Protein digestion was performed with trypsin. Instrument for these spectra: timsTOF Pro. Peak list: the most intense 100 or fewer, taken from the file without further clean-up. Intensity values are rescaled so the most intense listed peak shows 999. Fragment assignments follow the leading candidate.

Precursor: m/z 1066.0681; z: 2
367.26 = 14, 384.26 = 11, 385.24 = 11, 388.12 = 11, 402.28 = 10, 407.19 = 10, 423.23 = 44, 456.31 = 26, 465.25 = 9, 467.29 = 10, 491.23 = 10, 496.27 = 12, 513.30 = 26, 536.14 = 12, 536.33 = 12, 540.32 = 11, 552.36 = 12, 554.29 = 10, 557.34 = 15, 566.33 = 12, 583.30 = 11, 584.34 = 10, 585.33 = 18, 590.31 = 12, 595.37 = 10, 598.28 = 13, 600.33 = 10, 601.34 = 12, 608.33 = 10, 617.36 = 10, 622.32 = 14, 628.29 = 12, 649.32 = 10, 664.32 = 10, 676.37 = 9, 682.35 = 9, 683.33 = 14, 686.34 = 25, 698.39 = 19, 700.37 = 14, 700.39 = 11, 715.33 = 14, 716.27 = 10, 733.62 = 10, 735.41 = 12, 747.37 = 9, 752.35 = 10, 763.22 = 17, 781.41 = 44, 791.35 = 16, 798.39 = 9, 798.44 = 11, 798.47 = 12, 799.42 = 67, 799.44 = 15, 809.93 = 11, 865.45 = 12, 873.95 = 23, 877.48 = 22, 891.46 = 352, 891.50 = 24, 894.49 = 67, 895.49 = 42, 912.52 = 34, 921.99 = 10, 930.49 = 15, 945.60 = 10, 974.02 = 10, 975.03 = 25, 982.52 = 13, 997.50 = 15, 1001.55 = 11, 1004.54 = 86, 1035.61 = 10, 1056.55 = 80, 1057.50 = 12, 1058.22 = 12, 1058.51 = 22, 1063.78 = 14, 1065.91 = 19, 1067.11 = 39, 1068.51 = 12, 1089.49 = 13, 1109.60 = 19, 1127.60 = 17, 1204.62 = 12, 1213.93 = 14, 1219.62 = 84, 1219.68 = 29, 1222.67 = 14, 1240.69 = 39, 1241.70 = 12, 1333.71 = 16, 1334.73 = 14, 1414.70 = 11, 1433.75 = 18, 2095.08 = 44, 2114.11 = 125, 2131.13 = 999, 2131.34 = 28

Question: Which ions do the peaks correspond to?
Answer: 423.23 y3, 536.33 y4, 891.46 y7, 1004.54 y8, 1219.62 y10, 1433.75 y12, 809.93 y14 2+, 873.95 y15 2+, 930.49 y16 2+, 974.02 y17 2+, 385.24 b4, 513.30 b5, 584.34 b6, 698.39 b7, 799.42 b8, 912.52 b9, 1127.60 b11, 1240.69 b12, 865.45 y15-NH3 2+, 921.99 y16-NH3 2+, 496.27 b5-NH3, 566.33 b6-H2O, 781.41 b8-H2O, 894.49 b9-H2O, 982.52 b10-NH3, 1109.60 b11-H2O, 1222.67 b12-H2O, 2131.13 parent, 895.49 b9-H2O M+1, 1241.70 b12 M+1

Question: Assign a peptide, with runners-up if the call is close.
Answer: ALSLQANTISQLPEEIFTR - 99%

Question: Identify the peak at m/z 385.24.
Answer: m/z 385.24 is assigned as b4, that is, the first 4 residues (ALSL), charge 1+.